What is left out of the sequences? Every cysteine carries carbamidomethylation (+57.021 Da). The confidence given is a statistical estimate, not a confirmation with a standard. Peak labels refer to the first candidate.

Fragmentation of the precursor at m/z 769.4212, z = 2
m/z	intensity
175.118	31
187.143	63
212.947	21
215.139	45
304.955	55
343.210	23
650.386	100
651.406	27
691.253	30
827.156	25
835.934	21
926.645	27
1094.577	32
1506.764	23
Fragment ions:
y1 +R: 175.118
y3 +PA: 343.210
y6 +PPL: 650.386
y10: 1094.577
b2 +TL: 215.139
a2: 187.143
Putative peptide: TLASATQSQPPLPAR
Certainty: strong
Modified residues: none | Elemental formula: C66H112N20O22 | Theoretical neutral mass: 1536.8260 Da | Bond coverage: 5 of 14 | Order taken from the database: T1-L2, A3-A5, T6-Q9, P10-L12, P13-A14

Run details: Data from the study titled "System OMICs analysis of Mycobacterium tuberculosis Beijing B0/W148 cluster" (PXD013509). The sample material stems from Mycobacterium tuberculosis. The sample: material: cells; medium: Middlebrook 7H9 with OADC; extract: whole-cell lysate, in-gel trypsin digest. Digestion enzyme: trypsin. Acquisition instrument: Q Exactive.